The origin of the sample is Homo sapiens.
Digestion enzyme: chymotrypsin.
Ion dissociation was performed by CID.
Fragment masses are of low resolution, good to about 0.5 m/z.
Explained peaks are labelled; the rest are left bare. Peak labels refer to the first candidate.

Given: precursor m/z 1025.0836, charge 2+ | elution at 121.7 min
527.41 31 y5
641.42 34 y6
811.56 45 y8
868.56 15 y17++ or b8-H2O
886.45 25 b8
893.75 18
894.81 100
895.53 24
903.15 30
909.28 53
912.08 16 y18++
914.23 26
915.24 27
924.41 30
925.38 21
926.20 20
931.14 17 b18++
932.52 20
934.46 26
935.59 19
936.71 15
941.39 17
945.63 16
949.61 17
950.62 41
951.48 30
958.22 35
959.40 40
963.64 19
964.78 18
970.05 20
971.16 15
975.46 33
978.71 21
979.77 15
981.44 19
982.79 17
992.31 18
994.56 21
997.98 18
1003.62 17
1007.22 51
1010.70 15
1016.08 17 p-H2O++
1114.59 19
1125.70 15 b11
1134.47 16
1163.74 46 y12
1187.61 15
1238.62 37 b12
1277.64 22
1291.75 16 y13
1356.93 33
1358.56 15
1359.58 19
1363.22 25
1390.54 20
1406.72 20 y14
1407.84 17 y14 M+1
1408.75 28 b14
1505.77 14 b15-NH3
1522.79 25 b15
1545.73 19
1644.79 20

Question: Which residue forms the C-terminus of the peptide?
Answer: Leucine or isoleucine (L/I)

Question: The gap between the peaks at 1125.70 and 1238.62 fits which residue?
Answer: Gap of 112.92 observed, consistent with residue mass 113.08 for leucine or isoleucine (L/I).

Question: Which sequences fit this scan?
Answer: LISTDLDQPAAIAVNPKLGL
Chance of being right: 99%